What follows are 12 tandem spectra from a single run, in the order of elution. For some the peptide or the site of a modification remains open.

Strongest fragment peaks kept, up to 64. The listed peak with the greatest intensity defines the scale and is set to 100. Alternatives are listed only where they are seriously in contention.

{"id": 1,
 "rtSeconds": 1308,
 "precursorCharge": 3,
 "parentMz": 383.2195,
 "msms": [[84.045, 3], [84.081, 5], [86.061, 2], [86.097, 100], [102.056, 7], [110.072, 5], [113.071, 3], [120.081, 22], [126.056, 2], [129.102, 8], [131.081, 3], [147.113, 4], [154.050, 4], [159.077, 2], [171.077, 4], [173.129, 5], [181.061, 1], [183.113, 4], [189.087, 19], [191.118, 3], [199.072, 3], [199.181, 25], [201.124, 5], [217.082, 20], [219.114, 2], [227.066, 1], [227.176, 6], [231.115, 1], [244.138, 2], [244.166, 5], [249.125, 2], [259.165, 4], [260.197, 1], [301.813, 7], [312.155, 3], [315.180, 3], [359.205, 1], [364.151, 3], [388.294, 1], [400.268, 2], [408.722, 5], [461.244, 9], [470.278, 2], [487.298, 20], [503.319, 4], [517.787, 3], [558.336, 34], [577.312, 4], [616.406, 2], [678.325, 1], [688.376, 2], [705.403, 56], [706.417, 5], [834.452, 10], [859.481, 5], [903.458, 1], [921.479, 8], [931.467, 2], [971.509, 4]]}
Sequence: ILSEFASRPK (confidence 0.99)
Modified residues: none | Mass error: -2.6 ppm
Peak identities:
147.113  y1+
244.166  y2+
400.268  y3+
487.298  y4+
558.336  y5+
705.403  y6+
834.452  y7+
921.479  y8+
461.244  y8++
517.787  y9++
227.176  b2+
129.102  y1-H2O+
688.376  y6-NH3+
408.722  y7-H2O++
199.181  a2+
131.081  AS-CO internal
159.077  AS internal
173.129  LS-CO internal
183.113  LS-H2O internal
189.087  SE-CO internal
191.118  FA-CO internal
199.072  SE-H2O internal
201.124  LS internal
217.082  SE internal
219.114  FA internal
315.180  ASR internal
364.151  SEF internal
84.045  immonium E-H2O
84.081  immonium K-NH3
86.097  immonium L/I
102.056  immonium E
120.081  immonium F

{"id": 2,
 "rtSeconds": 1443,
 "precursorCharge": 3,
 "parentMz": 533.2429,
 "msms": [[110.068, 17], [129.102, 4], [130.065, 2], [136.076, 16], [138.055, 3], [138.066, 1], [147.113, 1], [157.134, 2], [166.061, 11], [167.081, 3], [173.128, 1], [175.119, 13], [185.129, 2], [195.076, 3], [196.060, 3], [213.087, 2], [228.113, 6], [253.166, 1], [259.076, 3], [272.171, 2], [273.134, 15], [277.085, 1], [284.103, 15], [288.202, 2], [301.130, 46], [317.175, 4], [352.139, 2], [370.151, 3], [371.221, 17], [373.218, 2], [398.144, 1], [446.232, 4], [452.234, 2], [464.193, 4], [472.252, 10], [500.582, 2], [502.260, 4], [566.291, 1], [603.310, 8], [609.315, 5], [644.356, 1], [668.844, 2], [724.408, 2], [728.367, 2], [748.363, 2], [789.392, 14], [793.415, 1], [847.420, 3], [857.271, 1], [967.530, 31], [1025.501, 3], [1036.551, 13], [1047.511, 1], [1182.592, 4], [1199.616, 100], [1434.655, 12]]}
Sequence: YHYS[Phospho]PELRPAER (confidence 0.99)
Modified residues: phosphorylation on S4 | Mass error: -1.1 ppm
Peak identities:
175.119  y1+
472.252  y4+
371.221  y6++
967.530  y8+
1434.655  y11+
301.130  b2+
464.193  b3+
724.408  y6-NH3+
1036.551  y9-H3PO4+
1199.616  y10-H3PO4+
668.844  y11-H3PO4++
273.134  a2+
500.582  parent-H3PO4+++
136.076  immonium Y

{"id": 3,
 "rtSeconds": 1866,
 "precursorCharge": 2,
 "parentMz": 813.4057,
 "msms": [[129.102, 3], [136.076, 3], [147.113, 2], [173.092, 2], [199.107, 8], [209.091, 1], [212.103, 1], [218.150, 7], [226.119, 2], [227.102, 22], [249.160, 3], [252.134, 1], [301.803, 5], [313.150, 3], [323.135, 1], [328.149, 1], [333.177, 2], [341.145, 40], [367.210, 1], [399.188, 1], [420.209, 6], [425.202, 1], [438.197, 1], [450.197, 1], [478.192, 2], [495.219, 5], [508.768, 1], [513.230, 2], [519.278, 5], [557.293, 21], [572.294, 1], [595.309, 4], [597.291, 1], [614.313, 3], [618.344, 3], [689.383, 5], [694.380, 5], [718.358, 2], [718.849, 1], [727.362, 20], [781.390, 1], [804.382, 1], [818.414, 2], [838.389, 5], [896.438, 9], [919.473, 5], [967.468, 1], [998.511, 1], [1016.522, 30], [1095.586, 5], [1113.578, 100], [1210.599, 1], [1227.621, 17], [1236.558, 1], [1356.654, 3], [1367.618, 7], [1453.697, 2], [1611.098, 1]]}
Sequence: ATPENPPTEAVVSDAK (confidence 0.99)
Modified residues: none | Mass error: +1.5 ppm
Peak identities:
147.113  y1+
218.150  y2+
333.177  y3+
420.209  y4+
519.278  y5+
618.344  y6+
689.383  y7+
919.473  y9+
1016.522  y10+
508.768  y10++
1113.578  y11+
557.293  y11++
1227.621  y12+
614.313  y12++
1356.654  y13+
727.362  y14++
173.092  b2+
399.188  b4+
513.230  b5+
129.102  y1-H2O+
998.511  y10-H2O+
1210.599  y12-NH3+
718.358  y14-H2O++
718.849  y14-NH3++
252.134  b3-H2O+
495.219  b5-H2O+
199.107  TP internal
209.091  PE-H2O internal
212.103  NP internal
227.102  PE internal
323.135  PEN-H2O internal
328.149  TPE internal
341.145  PEN internal
425.202  PPTE internal
438.197  PENP internal
595.309  PPTEAV internal

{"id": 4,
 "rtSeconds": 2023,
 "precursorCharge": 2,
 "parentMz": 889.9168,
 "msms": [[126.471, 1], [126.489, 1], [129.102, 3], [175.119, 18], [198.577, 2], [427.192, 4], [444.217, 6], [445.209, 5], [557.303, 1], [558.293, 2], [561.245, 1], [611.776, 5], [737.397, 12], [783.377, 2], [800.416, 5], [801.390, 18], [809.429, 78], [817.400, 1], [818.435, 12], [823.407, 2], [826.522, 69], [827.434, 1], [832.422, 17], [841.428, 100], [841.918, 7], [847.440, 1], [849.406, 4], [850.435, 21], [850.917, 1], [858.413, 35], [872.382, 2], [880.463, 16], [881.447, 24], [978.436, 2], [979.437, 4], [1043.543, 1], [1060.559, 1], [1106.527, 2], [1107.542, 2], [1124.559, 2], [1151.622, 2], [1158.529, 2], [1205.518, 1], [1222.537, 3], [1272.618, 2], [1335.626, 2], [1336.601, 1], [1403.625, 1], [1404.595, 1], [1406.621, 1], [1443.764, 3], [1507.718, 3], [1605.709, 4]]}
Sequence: ASQSAIPRS[Phospho]PM[Oxidation]LGPDR (confidence 0.75); else something else (confidence 0.25)
Peak identities:
175.119  y1+
444.217  y4+
557.303  y5+
801.390  y7+
445.209  b5+
558.293  b6+
978.436  b9+
1222.537  b11+
611.776  b11++
1335.626  b12+
737.397  y7-CH4SO+
783.377  y7-H2O+
427.192  b5-H2O+
880.463  b9-H3PO4+
1124.559  b11-H3PO4+
1158.529  b11-CH4SO+
1205.518  b11-NH3+

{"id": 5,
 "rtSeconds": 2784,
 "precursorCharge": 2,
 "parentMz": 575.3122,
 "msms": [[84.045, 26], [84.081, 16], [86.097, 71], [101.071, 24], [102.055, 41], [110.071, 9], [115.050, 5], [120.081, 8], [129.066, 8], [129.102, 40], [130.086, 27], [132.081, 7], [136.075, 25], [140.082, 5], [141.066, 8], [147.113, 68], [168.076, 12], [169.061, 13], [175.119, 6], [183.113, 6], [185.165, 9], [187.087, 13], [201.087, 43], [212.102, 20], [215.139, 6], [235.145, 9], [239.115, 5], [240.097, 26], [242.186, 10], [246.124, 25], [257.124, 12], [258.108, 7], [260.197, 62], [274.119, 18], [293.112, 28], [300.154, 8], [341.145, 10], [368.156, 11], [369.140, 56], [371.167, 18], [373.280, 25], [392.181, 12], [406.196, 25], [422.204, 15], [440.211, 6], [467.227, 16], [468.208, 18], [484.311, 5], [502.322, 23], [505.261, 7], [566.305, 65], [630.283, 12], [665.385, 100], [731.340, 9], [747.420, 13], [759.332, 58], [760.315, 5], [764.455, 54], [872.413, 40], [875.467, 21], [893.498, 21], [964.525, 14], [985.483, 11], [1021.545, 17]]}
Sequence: QGAEVYQ[Deamidated]ILK (confidence 0.99)
Modified residues: deamidation on Q7 | Mass error: +1.8 ppm
Peak identities:
147.113  y1+
260.197  y2+
373.280  y3+
502.322  y4+
665.385  y5+
764.455  y6+
893.498  y7+
964.525  y8+
1021.545  y9+
257.124  b3+
129.102  y1-H2O+
130.086  y1-NH3+
242.186  y2-H2O+
484.311  y4-H2O+
747.420  y6-NH3+
168.076  b2-H2O+
169.061  b2-NH3+
239.115  b3-H2O+
240.097  b3-NH3+
368.156  b4-H2O+
369.140  b4-NH3+
467.227  b5-H2O+
468.208  b5-NH3+
630.283  b6-H2O+
759.332  b7-H2O+
760.315  b7-NH3+
872.413  b8-H2O+
101.071  a1+
566.305  parent-H2O++
129.066  GA internal
201.087  AE internal
258.108  GAE internal
293.112  YQ[Deamidated] internal
300.154  AEV internal
392.181  EVY internal
406.196  YQ[Deamidated]I internal
505.261  VYQ[Deamidated]I internal
84.045  immonium E-H2O
84.081  immonium K-NH3
86.097  immonium L/I
102.055  immonium E
136.075  immonium Y

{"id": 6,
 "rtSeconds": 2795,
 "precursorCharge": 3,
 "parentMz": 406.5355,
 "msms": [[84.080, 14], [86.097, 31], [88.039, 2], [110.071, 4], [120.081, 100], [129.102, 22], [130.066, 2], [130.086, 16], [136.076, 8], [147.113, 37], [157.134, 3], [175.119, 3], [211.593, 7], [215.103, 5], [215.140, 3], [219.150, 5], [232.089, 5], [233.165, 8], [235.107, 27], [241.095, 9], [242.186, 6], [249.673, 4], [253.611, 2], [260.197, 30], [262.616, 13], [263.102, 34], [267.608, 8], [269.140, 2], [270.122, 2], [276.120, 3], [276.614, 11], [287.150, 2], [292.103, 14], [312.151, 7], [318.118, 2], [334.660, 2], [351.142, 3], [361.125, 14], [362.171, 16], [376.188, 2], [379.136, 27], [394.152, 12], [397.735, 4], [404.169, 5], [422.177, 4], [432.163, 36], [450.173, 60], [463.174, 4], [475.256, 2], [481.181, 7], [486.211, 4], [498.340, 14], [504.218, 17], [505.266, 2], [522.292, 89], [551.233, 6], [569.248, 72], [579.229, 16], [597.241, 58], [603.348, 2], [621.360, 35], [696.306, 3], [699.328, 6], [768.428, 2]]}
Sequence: GD[Dehydrated]HSAFVDFLK (confidence 0.80); else something else (confidence 0.20)
Peak identities:
147.113  y1+
260.197  y2+
522.292  y4+
621.360  y5+
768.428  y6+
292.103  b3+
379.136  b4+
450.173  b5+
597.241  b6+
696.306  b7+
129.102  y1-H2O+
130.086  y1-NH3+
242.186  y2-H2O+
505.266  y4-NH3+
603.348  y5-H2O+
361.125  b4-H2O+
432.163  b5-H2O+
579.229  b6-H2O+
351.142  a4+
422.177  a5+
569.248  a6+
215.103  VD internal
235.107  DF-CO internal
263.102  DF internal
362.171  FVD internal
376.188  DFL internal
475.256  VDFL internal
84.080  immonium K-NH3
86.097  immonium L/I
88.039  immonium D
110.071  immonium H
120.081  immonium F

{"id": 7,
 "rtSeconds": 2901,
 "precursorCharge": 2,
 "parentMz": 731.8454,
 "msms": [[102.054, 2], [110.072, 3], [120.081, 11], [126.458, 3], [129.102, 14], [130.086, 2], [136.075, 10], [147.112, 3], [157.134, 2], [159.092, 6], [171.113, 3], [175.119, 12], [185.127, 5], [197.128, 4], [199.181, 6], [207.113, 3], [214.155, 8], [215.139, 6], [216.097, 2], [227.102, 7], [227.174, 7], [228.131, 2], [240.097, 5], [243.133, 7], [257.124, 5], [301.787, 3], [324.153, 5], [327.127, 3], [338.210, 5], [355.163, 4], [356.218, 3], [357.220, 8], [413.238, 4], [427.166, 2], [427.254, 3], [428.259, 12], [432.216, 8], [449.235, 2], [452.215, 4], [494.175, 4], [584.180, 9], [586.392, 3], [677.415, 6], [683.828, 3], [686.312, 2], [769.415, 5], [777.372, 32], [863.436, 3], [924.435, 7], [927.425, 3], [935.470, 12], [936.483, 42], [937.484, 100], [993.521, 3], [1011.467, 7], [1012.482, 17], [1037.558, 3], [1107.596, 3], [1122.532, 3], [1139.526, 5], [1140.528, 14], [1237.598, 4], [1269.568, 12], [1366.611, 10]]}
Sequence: PPEQSFPMC[Carbamidomethyl]TLR (confidence 0.75); else something else (confidence 0.25)
Peak identities:
175.119  y1+
777.372  y6+
924.435  y7+
1011.467  y8+
1139.526  y9+
324.153  b3+
452.215  b4+
686.312  b6+
102.054  immonium E
120.081  immonium F

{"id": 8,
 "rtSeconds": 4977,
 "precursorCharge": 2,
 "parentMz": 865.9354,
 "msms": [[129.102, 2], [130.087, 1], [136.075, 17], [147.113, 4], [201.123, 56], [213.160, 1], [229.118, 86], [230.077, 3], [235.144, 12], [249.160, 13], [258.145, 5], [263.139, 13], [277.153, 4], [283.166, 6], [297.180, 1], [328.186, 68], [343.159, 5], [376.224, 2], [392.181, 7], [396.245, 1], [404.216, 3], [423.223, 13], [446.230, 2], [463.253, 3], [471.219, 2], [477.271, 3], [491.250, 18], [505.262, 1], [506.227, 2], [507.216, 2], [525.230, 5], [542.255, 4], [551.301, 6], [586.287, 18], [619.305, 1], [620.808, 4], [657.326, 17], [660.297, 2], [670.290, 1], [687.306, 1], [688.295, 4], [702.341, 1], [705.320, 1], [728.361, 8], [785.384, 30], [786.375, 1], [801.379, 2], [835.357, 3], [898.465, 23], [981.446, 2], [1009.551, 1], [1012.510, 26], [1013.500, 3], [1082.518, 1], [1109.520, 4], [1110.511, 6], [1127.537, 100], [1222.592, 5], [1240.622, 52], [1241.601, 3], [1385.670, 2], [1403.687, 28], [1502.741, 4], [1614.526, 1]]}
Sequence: DIVYLN[Deamidated]NLGAAYFEK (confidence 0.90); else DIVYLNN[Deamidated]LGAAYFEK (confidence 0.10)
The site of the modification is ambiguous.
Modified residues: deamidation on N6 | Mass error: -0.0 ppm
Peak identities (best match):
147.113  y1+
423.223  y3+
586.287  y4+
657.326  y5+
728.361  y6+
785.384  y7+
898.465  y8+
1012.510  y9+
1127.537  y10+
1240.622  y11+
620.808  y11++
1403.687  y12+
702.341  y12++
1502.741  y13+
229.118  b2+
328.186  b3+
491.250  b4+
129.102  y1-H2O+
130.087  y1-NH3+
258.145  y2-H2O+
1109.520  y10-H2O+
1110.511  y10-NH3+
1385.670  y12-H2O+
201.123  a2+
463.253  a4+
213.160  IV internal
230.077  N[Deamidated]N internal
235.144  VY-CO internal
249.160  YL-CO internal
263.139  VY internal
277.153  YL internal
343.159  LN[Deamidated]N internal
376.224  IVY internal
392.181  YLN[Deamidated] internal
506.227  YLN[Deamidated]N internal
136.075  immonium Y

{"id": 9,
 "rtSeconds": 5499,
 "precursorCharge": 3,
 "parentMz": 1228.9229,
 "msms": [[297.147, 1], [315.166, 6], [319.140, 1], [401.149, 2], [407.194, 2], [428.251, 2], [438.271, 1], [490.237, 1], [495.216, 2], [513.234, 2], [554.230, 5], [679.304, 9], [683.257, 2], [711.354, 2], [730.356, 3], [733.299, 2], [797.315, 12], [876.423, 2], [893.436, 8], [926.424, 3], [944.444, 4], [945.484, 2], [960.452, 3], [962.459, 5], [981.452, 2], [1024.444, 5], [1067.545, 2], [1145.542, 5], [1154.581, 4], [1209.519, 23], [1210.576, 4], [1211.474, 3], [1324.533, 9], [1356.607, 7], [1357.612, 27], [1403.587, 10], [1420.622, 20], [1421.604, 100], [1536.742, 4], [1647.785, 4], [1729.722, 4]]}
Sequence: VSQLSSQYSPLLNGFLGSNGTLPN[Deamidated]GQNLNEM[Oxidation]MEK (confidence 0.80); else VSQLSSQYSPLLN[Deamidated]GFLGSNGTLPNGQNLNEM[Oxidation]MEK (confidence 0.05); else something else (confidence 0.15)
The site of the modification is ambiguous.
Peak identities (best match):
407.194  y3+
554.230  y4+
797.315  y6+
1024.444  y8+
1209.519  y10+
1421.604  y12+
315.166  b3+
428.251  b4+
893.436  b8+
1357.612  y12-CH4SO+
1403.587  y12-H2O+
962.459  b9-H2O+
319.140  NGF internal
438.271  PLLN internal

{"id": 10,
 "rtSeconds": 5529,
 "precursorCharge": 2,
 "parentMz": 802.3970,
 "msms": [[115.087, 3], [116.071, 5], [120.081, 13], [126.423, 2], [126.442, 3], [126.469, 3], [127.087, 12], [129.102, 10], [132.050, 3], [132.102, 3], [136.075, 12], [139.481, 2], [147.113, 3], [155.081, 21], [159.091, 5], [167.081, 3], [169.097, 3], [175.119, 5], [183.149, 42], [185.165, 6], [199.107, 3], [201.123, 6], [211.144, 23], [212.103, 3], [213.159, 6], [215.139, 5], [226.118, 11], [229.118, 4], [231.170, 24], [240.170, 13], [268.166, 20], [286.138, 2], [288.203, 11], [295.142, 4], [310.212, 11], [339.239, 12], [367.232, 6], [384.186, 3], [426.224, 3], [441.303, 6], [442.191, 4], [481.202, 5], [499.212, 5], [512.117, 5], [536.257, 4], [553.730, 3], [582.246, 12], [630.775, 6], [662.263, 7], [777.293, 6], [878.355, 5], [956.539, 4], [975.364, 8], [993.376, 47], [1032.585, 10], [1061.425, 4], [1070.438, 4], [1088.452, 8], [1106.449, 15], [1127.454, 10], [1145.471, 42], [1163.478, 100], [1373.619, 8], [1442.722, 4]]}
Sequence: GPASADYDTDLGPLVL (confidence 0.98)
Modified residues: none | Mass error: +1.1 ppm
Peak identities:
132.102  y1+
231.170  y2+
441.303  y4+
155.081  b2+
226.118  b3+
384.186  b5+
499.212  b6+
777.293  b8+
878.355  b9+
993.376  b10+
1106.449  b11+
1163.478  b12+
1373.619  b14+
213.159  y2-H2O+
295.142  b4-H2O+
481.202  b6-H2O+
975.364  b10-H2O+
1088.452  b11-H2O+
1145.471  b12-H2O+
127.087  a2+
169.097  PA internal
183.149  PL-CO internal
201.123  DL-CO internal
211.144  PL internal
229.118  DL internal
268.166  LGP internal
286.138  DLG internal
310.212  PLV internal
367.232  GPLV internal
442.191  PASAD internal
136.075  immonium Y

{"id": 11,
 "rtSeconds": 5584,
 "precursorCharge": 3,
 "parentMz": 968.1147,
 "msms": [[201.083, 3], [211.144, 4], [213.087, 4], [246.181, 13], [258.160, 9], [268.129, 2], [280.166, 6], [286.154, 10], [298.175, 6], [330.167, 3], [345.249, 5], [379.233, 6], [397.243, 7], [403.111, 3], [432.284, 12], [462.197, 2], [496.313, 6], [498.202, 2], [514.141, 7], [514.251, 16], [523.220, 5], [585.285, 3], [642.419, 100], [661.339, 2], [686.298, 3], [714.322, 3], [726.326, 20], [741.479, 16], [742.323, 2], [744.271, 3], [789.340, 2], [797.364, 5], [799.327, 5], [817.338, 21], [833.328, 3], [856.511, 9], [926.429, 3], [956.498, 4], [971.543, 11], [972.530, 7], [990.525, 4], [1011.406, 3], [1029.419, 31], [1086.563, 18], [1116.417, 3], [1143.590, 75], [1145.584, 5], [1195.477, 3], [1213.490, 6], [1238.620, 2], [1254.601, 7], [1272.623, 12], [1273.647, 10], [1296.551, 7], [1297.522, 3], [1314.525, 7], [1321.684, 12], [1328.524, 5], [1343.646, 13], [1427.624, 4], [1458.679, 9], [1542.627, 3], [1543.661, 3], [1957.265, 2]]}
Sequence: WVMDGPMPDP[Oxidation]STLDAEGDDDVPLSVVK picked at isotope +1 (confidence 0.75); else WVMDGPM[Oxidation]PDPSTLDAEGDDDVPLSVVK picked at isotope +1 (confidence 0.20)
The site of the modification is ambiguous.
Peak identities (best match):
246.181  y2+
345.249  y3+
432.284  y4+
642.419  y6+
741.479  y7+
856.511  y8+
971.543  y9+
1086.563  y10+
1143.590  y11+
1272.623  y12+
1343.646  y13+
1458.679  y14+
286.154  b2+
686.298  b6+
817.338  b7+
1029.419  b9+
1254.601  y12-H2O+
799.327  b7-H2O+
1011.406  b9-H2O+
258.160  a2+
789.340  a7+
211.144  PL internal
213.087  PD internal
280.166  PLS-H2O internal
298.175  PLS internal
330.167  TLD internal
397.243  VPLS internal
403.111  GDDD internal
496.313  PLSVV internal

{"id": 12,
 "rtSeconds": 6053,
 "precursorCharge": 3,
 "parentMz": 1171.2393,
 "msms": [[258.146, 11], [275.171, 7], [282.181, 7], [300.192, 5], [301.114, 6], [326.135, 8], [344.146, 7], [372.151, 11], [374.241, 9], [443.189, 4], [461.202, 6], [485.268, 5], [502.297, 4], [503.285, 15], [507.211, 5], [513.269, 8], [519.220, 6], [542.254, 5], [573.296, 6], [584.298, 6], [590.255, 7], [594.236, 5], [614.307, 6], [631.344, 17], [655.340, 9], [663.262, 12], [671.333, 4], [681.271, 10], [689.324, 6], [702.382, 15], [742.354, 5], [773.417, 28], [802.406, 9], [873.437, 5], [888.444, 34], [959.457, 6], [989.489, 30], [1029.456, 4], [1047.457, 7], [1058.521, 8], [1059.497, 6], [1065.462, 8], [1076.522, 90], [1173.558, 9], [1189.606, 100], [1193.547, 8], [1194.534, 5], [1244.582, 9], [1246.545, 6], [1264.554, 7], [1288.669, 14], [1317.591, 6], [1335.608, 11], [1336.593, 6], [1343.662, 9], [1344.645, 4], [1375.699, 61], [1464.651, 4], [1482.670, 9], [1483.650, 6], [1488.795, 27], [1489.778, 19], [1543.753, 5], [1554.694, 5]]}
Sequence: EVDYSSPSSLQAAFAGQDAVISVISTDAAQQ[Deamidated]VQK (confidence 0.80); else EVDYSSPSSLQAAFAGQDAVISVISTDAAQ[Deamidated]QVQK (confidence 0.20)
The site of the modification is ambiguous.
Peak identities (best match):
275.171  y2+
374.241  y3+
503.285  y4+
631.344  y5+
702.382  y6+
773.417  y7+
888.444  y8+
989.489  y9+
1076.522  y10+
1189.606  y11+
1288.669  y12+
1375.699  y13+
1488.795  y14+
344.146  b3+
507.211  b4+
594.236  b5+
681.271  b6+
1065.462  b10+
1193.547  b11+
1264.554  b12+
1335.608  b13+
1482.670  b14+
258.146  y2-NH3+
614.307  y5-NH3+
1058.521  y10-H2O+
1059.497  y10-NH3+
326.135  b3-H2O+
663.262  b6-H2O+
1047.457  b10-H2O+
1246.545  b12-H2O+
1317.591  b13-H2O+
1464.651  b14-H2O+
282.181  VIS-H2O internal
300.192  VIS internal
301.114  GQD internal
372.151  AGQD internal
513.269  PSSLQ internal

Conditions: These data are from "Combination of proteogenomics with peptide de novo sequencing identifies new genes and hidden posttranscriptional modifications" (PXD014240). The sample derives from Sordaria macrospora. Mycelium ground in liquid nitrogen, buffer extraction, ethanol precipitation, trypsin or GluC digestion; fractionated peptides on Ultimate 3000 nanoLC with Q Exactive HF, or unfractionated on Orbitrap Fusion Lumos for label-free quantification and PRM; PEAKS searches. Experimental condition: strain: R19027 (wild type); genotype: wild type; genome: PRJNA391581; material: mycelium; time: 7 days; medium: BMM liquid medium; method: trypsin digestion, pH 8. Peptides were produced with trypsin as the protease.